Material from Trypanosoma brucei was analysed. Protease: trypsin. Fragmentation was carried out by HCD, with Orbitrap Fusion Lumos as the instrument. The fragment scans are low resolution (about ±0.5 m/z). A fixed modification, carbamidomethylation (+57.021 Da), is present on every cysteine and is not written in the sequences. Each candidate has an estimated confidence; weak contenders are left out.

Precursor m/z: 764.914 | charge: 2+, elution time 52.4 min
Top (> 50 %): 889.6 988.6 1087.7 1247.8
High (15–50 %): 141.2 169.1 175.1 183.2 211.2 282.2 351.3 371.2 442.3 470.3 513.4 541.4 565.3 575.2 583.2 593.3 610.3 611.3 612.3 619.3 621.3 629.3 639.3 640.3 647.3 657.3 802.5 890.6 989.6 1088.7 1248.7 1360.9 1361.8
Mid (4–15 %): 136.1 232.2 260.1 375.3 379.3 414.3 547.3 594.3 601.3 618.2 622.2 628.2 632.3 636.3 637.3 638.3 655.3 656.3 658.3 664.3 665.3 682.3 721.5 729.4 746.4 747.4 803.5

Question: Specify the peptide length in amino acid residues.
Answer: 14 residues long.

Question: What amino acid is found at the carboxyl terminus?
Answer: Arginine [R].

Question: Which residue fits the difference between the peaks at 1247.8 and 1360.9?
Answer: The observed gap, 113.1, agrees with the residue mass of leucine or isoleucine (L/I), 113.1.

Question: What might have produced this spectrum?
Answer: APLCVVSGLQEVTR (0.99)

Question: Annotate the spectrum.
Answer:
141.2	a2+
169.1	b2+
175.1	y1+
282.2	b3+
375.3	y3+
414.3	a4+
442.3	b4+
513.4	a5+
541.4	b5+
632.3	y5+
729.4	y13++
802.5	y7+
803.5	y7+ isotope
889.6	y8+
890.6	y8+ isotope
988.6	y9+
989.6	y9+ isotope
1087.7	y10+
1088.7	y10+ isotope
1247.8	y11+
1248.7	y11+ isotope
1360.9	y12+
1361.8	y12+ isotope

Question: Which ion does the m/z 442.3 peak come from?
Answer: The ion at m/z 442.3 is b4+, corresponding to the first 4 residues (APLC), charge 1+.

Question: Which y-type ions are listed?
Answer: y1, y3, y5, y7, y8, y9, y10, y11, y12 and y13.

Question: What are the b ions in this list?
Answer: b2, b3, b4 and b5.

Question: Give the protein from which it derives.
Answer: 60S ribosomal protein L7a (Tb08.29O4.590, Q57VM1), residues 141 to 154.